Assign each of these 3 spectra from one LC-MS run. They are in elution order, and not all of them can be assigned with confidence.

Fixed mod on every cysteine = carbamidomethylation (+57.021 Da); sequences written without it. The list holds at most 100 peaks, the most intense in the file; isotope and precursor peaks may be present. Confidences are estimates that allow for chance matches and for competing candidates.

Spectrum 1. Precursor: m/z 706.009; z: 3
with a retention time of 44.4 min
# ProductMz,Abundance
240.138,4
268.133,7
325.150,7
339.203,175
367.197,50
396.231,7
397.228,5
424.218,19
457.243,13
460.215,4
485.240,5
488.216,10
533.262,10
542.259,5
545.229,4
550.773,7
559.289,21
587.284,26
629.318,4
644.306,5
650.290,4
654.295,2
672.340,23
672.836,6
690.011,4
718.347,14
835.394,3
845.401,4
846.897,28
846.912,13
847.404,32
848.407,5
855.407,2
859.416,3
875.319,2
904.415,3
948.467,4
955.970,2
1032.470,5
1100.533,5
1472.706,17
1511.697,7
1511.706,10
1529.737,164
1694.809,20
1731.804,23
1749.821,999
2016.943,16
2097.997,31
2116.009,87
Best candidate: VN[Ammonia-loss]AVGYGESRPVADNATAEGR - 35%
Measured neutral mass: 2115.005 Da
Matched peaks: a(3)+ at 240.138; b(3)+ at 268.133; internal-N[Ammonia-loss]AVG at 325.150; a(4)+ at 339.203; b(4)+ at 367.197; b(5)+ at 424.218; y(5)+ at 533.262; y(11)-NH3++ at 542.259; y(11)++ at 550.773; a(6)+ at 559.289; b(6)+ at 587.284; b(7)+ at 644.306; y(13)++ at 672.340; y(13)++ 13C at 672.836; y(7)+ at 718.347; y(16)++ at 846.897; y(16)++ 13C at 847.404; y(9)+ at 904.415; y(11)+ at 1100.533; y(14)+ at 1472.706; y(15)-H2O+ at 1511.706; y(15)+ at 1529.737; y(17)-H2O+ at 1731.804; y(17)+ at 1749.821; y(20)+ at 2016.943; prec+ at 2116.009

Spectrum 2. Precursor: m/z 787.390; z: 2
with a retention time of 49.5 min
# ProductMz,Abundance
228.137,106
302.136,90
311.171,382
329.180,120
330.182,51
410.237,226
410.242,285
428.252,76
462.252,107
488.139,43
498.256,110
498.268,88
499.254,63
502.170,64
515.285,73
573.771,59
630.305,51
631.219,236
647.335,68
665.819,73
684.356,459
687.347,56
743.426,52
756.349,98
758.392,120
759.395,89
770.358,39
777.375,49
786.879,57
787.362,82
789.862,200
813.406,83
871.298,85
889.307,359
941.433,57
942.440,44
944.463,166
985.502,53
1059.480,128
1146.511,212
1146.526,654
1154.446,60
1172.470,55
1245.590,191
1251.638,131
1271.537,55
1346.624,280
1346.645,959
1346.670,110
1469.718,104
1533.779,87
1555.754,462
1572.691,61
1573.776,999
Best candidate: NITVSDDT[Dehydrated]VANTVDK - 45%; NITVSDD[Dehydrated]TVANTVDK - 40%
These differ only in where the modification sits.
Protein: Uncharacterized protein (A0A6M4B9K2)
Position in protein: 298-312
Measured neutral mass: 1572.765 Da
Matched peaks (top candidate): b(2)+ at 228.137; internal-VSD at 302.136; b(3)-H2O+ at 311.171; b(3)+ at 329.180; b(3)+ 13C at 330.182; b(4)-H2O+ at 410.242; b(4)+ at 428.252; y(4)+ at 462.252; b(5)-NH3+ at 498.256; b(5)+ at 515.285; y(11)++ at 573.771; b(6)+ at 630.305; y(6)+ at 647.335; y(9)+ at 944.463; y(10)+ at 1059.480; y(11)+ at 1146.526; y(12)+ at 1245.590; y(13)+ at 1346.645; prec+ at 1573.776

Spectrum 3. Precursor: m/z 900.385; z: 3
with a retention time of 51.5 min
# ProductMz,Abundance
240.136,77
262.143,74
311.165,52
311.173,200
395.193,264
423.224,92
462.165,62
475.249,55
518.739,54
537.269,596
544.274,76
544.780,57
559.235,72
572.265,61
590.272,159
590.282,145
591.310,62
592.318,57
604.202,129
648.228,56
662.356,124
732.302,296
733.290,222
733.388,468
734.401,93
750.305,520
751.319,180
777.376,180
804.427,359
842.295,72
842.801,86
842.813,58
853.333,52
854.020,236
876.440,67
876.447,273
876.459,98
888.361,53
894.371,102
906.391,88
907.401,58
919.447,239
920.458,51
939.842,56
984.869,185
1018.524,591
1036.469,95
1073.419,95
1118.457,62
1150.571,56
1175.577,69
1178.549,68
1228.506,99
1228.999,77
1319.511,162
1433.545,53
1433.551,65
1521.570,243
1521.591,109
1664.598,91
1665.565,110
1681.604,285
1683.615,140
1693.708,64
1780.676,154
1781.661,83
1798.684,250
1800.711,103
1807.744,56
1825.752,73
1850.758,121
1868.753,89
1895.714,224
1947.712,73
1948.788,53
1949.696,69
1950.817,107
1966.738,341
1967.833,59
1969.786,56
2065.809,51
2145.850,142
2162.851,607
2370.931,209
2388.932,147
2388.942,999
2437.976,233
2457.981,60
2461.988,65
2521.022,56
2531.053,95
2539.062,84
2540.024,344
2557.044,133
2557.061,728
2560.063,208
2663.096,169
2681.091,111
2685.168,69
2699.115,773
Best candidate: AAPAPEPVADVCSDSD[Dehydrated]NDGVCDNVDK - 35%; AAPAPEPVADVCSDS[Dehydrated]DNDGVCDNVDK - 25%; AAPAPEPVADVCSDSDND[Dehydrated]GVCDNVDK - 20%
These differ only in where the modification sits.
Measured neutral mass: 2698.133 Da
Matched peaks (top candidate): b(3)+ at 240.136; y(2)+ at 262.143; b(4)+ at 311.173; internal-PAPE at 395.193; internal-PEPV at 423.224; internal-DVCS at 462.165; y(4)+ at 475.249; b(6)+ at 537.269; y(10)-H2O++ at 559.235; y(5)-H2O+ at 572.265; y(5)+ at 590.282; internal-PAPEPV at 591.310; y(6)-H2O+ at 732.302; y(6)-NH3+ at 733.290; b(8)+ at 733.388; y(6)+ at 750.305; b(9)+ at 804.427; prec-H2O+++ at 894.371; y(8)+ at 906.391; y(8)+ 13C at 907.401; b(10)+ at 919.447; b(10)+ 13C at 920.458; y(17)-NH3++ at 939.842; b(11)+ at 1018.524; y(20)-NH3++ at 1073.419; y(10)-NH3+ at 1118.457; b(12)+ at 1178.549; y(12)+ at 1319.511; y(14)+ at 1521.570; y(15)-NH3+ at 1664.598; y(15)+ at 1681.604; y(16)+ at 1780.676; b(19)+ at 1850.758; y(17)+ at 1895.714; y(18)-NH3+ at 1949.696; y(18)+ at 1966.738; y(19)+ at 2065.809; y(20)-NH3+ at 2145.850; y(20)+ at 2162.851; y(22)-H2O+ at 2370.931; y(22)+ at 2388.942; b(24)+ at 2437.976; y(24)-H2O+ at 2539.062; y(24)-NH3+ at 2540.024; y(24)+ at 2557.044; prec+ at 2699.115

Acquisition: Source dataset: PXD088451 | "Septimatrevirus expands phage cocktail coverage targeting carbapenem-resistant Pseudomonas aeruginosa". Proteolysis: trypsin. The instrument used was timsTOF HT.